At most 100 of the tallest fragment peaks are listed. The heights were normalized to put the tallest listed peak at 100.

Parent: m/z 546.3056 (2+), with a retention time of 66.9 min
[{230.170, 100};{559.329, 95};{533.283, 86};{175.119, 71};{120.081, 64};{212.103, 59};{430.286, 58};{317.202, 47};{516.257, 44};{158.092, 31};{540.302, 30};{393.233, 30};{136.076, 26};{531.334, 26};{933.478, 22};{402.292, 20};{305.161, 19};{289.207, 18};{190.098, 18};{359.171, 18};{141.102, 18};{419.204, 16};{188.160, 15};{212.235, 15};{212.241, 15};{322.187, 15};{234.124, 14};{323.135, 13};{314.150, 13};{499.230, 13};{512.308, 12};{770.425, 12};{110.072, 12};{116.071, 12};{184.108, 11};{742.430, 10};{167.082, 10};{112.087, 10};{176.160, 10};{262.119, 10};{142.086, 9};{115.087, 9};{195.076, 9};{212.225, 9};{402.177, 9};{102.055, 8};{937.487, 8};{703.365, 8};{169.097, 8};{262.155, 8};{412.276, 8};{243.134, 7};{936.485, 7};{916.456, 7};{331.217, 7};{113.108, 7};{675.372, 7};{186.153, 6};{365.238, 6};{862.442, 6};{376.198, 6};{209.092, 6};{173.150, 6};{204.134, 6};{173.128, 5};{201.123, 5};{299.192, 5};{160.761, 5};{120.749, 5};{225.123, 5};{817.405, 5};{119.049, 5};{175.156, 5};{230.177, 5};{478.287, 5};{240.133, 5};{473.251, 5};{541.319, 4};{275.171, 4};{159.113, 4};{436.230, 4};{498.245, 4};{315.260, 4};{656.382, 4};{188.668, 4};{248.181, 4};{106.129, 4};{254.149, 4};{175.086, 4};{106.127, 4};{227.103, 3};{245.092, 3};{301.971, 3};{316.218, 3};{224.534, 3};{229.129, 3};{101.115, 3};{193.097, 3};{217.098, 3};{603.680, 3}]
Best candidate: (tmt)-SLEPNFR
ID confidence: almost certain, 99%
Next best: none found
Modifications: a TMT 6/10/11-plex tag on the N-terminus
Calculated mass: 1090.5974 Da
Intensity explained: 62%
Species: Drosophila melanogaster
Order not shown by the fragments: none
Fragment annotation: imm(E) at 102.055, imm(R-NH3) at 112.087, imm(F) at 120.081, y1-NH3 at 158.092, y1 at 175.119, internal PN-CO at 184.108, internal EP-H2O at 209.092, internal PN at 212.103, internal LE-H2O at 225.123, internal EP at 227.103, intact tag at 230.170, internal NF-CO at 234.124, internal LE at 243.134, internal NF at 262.119, a1 at 289.207, y2-NH3 at 305.161, b1 at 317.202, y2 at 322.187, internal PNF at 359.171, a2 at 402.292, b2-H2O at 412.276, y3-NH3 at 419.204, b2 at 430.286, y3 at 436.230, y4-NH3 at 516.257, a3 at 531.334, y4 at 533.283, b3-H2O at 541.319, b3 at 559.329, b4 at 656.382, a5 at 742.430, b5 at 770.425

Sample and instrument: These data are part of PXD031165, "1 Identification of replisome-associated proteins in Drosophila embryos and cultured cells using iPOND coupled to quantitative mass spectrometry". Source species: Drosophila melanogaster. The sample: material: whole embryos; time: 3-5 h after egg laying (post-MZT); extract: iPOND streptavidin pull-down of EdU-labelled nascent chromatin; multiplexed conditions: EdU pulse and thymidine chase replicates. The digesting enzyme was trypsin. Which fragmentation method? HCD.